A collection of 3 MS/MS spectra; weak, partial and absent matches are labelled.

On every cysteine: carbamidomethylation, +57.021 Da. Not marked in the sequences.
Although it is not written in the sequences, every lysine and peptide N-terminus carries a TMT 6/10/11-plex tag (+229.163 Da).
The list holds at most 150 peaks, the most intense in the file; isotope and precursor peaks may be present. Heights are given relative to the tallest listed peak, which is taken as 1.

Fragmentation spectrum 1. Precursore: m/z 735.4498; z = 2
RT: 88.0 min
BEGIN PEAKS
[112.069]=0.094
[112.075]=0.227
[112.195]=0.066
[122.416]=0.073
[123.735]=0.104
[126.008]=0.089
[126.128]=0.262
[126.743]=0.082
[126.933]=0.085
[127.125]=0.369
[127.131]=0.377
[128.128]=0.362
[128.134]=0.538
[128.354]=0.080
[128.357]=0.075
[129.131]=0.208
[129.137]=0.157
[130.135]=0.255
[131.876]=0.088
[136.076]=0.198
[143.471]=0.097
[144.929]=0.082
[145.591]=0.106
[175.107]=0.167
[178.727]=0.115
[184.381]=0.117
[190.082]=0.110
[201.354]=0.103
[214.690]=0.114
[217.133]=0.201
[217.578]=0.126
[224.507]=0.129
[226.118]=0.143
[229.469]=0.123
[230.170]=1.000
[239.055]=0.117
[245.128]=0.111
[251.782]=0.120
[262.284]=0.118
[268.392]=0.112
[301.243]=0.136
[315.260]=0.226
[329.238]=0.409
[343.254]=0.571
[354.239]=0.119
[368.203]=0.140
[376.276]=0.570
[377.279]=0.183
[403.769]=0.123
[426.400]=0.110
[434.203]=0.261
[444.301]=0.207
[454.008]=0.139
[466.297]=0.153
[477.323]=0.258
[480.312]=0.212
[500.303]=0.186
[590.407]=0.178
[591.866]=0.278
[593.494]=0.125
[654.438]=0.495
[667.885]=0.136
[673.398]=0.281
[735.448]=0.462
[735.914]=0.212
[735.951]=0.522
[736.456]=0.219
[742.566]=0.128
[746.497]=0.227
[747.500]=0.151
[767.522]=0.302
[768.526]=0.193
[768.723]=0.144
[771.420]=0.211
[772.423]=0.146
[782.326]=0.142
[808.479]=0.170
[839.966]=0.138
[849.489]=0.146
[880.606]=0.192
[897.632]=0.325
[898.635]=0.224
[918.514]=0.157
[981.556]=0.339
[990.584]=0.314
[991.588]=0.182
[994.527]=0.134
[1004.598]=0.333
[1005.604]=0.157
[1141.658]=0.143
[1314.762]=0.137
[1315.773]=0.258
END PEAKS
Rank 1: not identified
Measured neutral mass: 1468.885 Da

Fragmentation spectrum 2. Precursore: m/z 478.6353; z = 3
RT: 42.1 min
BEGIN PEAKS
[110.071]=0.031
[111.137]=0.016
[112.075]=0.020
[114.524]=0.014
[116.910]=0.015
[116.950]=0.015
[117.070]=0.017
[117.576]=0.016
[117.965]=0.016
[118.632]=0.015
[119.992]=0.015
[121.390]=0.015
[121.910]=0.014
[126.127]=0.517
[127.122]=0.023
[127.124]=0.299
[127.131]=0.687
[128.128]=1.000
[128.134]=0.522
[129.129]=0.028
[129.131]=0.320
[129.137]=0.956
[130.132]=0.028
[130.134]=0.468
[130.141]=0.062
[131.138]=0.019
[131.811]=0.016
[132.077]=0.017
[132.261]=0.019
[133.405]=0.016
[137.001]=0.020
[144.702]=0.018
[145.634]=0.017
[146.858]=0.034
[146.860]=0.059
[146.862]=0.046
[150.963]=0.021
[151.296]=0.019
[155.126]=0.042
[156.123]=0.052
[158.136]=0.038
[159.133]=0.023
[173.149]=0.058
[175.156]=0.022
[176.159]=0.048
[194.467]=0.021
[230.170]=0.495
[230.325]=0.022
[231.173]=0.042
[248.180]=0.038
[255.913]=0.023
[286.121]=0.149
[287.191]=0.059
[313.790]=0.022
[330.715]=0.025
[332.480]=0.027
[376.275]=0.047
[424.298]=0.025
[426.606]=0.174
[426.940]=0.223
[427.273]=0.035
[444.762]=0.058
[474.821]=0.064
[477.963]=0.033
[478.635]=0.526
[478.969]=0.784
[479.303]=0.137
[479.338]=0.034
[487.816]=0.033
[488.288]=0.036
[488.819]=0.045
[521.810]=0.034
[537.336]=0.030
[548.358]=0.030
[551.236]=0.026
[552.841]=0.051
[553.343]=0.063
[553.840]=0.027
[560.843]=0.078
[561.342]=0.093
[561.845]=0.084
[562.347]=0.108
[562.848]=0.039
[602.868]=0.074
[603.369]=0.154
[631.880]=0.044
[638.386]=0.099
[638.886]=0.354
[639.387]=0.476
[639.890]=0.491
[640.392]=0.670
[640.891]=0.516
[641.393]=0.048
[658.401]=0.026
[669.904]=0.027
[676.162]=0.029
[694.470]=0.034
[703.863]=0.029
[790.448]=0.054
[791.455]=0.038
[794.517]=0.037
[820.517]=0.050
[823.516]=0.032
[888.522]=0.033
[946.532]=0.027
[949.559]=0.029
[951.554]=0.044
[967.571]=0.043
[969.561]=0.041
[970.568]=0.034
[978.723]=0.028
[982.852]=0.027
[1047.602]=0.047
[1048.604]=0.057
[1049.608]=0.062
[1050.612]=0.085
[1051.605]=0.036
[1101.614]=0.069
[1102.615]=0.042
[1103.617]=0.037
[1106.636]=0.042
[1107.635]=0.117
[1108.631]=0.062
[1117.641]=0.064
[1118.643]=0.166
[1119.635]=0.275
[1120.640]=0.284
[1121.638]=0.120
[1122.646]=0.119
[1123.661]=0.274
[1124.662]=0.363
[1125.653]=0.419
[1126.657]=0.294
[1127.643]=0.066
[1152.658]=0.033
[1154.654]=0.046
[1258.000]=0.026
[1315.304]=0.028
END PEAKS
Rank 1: no reliable match
Measured neutral mass: 1432.884 Da

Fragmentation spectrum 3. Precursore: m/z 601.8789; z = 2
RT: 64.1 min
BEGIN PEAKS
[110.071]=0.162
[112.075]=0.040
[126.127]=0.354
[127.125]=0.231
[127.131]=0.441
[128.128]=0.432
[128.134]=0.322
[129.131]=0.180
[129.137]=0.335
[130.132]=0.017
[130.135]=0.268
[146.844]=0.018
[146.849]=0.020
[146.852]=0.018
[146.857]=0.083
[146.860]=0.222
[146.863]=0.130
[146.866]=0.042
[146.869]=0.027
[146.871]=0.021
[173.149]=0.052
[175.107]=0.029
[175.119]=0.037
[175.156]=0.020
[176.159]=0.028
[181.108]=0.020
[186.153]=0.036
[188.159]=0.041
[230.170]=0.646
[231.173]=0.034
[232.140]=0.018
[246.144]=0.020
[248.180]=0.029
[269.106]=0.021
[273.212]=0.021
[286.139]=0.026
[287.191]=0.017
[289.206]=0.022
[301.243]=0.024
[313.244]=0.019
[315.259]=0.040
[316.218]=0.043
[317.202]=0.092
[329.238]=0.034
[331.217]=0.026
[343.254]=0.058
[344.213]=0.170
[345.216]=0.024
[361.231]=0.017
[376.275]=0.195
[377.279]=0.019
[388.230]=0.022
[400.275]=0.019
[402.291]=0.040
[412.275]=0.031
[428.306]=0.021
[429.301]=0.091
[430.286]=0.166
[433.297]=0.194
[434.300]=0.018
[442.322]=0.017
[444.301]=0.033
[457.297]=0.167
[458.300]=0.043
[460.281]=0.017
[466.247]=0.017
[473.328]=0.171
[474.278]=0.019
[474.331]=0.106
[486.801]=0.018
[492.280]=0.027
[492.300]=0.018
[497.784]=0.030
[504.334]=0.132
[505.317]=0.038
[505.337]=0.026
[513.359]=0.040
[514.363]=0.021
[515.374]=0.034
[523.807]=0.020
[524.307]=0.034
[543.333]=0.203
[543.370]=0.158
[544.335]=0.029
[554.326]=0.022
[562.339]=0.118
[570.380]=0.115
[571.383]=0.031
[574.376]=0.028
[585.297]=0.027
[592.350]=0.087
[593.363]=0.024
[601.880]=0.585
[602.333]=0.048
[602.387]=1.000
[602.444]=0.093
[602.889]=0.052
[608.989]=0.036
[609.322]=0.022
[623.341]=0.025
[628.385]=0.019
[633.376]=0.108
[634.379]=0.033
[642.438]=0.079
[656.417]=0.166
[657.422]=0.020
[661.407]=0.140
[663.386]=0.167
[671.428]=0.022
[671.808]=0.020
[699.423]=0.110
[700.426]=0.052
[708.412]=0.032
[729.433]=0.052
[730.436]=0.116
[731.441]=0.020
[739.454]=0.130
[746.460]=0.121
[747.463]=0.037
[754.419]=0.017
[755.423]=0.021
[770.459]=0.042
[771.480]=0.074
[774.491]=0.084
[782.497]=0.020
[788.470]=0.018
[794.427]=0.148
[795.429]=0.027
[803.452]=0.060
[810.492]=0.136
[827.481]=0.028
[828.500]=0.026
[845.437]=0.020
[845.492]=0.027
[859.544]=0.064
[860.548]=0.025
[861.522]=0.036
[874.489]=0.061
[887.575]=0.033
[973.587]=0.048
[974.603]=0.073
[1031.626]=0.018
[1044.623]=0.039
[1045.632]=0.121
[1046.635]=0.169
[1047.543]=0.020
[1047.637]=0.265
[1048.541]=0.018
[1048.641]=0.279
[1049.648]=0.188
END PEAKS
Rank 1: NLLEAGK - 0.80; alternatively NILEAGK - 0.10
The I/L forms fit the peaks equally well.
Measured neutral mass: 1201.743 Da
Peak identities, assuming the first:
ion	m/z
y1	376.275
y2	433.297
y3	504.334
y4	633.376
y5	746.460
y6	859.544
b1	344.213
b2	457.297
b3	570.380
b4	699.423
b5	770.459
b6	827.481
y5-NH3	729.433
a1	316.218
a2	429.301
a4	671.428
precursor-NH3^2+	593.363
precursor^2+	601.880
whole tag	230.170
tag reporter	126.127
tag reporter	127.125
tag reporter	127.131
tag reporter	128.128
tag reporter	128.134
tag reporter	129.131
tag reporter	129.137
tag reporter	130.132
tag reporter	130.135
whole tag isotope	231.173
b1 isotope	345.216
y1 isotope	377.279
y2 isotope	434.300
b2 isotope	458.300
y3 isotope	505.337
b3 isotope	571.383
y4 isotope	634.379
b4 isotope	700.426
y5 isotope	747.463
y6 isotope	860.548

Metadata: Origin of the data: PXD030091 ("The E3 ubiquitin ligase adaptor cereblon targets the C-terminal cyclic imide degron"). Species listed for the study: Homo sapiens and Bos taurus. The study maps C-terminal cyclic imide post-translational modifications in proteins and tests whether the E3 ligase adaptor cereblon recognises them as degrons. Proteomes of tissues (red blood cells, bovine lens) and human cell lines were profiled by TMT-labelled quantitative proteomics to see how cereblon regulates these modifications globally. Sample conditions: strain: MM.1S; material: cells. The proteins had been digested by trypsin. Run on Orbitrap Fusion Lumos, fragmented with HCD.